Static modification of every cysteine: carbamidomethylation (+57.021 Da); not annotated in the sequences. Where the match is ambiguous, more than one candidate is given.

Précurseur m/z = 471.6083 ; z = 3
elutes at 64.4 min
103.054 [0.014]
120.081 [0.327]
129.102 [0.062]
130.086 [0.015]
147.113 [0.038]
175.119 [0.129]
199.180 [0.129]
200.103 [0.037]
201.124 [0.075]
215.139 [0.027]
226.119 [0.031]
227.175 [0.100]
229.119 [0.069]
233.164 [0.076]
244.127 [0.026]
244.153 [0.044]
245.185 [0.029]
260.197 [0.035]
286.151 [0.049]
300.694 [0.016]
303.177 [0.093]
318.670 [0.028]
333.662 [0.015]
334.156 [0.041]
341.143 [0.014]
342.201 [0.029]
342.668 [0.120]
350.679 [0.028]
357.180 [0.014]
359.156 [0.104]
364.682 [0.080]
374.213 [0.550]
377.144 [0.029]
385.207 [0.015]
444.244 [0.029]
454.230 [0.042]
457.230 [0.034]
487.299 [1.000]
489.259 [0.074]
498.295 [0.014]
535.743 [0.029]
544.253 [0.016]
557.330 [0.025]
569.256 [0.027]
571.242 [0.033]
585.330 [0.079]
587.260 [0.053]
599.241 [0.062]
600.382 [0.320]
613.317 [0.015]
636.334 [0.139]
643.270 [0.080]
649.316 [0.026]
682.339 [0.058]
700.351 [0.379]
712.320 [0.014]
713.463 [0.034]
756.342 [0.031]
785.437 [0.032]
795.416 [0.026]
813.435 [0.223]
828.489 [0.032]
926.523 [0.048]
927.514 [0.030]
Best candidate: DKDIIDIIIAQR
Reliability: 99%
Molecular formula: C62H109N17O20; Calculated mass: 1411.8035 Da; Mass error: -0.3 ppm; Backbone bonds with an ion: 9 of 11; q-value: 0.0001; Source protein: Uncharacterized protein (PSYICH_LOCUS10994, A0A9P0D3R4); Residues: 141-152; Observed mass: 1411.803 Da
What each peak is:
175.119	y1
303.177	y2
374.213	y3
487.299	y4
244.153	y4++
600.382	y5
300.694	y5++
713.463	y6
828.489	y7
244.127	b2
359.156	b3
585.330	b5
700.351	b6
350.679	b6++
813.435	b7
926.523	b8
286.151	y2-NH3
226.119	b2-H2O
341.143	b3-H2O
454.230	b4-H2O
682.339	b6-H2O
795.416	b7-H2O
557.330	a5
785.437	a7
199.180	int. II-CO
200.103	int. AQ
201.124	int. DI-CO
227.175	int. II
229.119	int. DI
342.201	int. DII
457.230	int. DIID

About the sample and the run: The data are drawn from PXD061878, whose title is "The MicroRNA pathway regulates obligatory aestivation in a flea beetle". Biological source: Psylliodes chrysocephalus. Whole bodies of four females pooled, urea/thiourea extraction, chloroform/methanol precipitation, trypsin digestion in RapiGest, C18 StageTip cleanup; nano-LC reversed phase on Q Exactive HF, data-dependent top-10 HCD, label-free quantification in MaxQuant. Recorded for this sample: material: whole body, adult females (pool of 4). Proteins were digested with trypsin. Precursors were fragmented using HCD.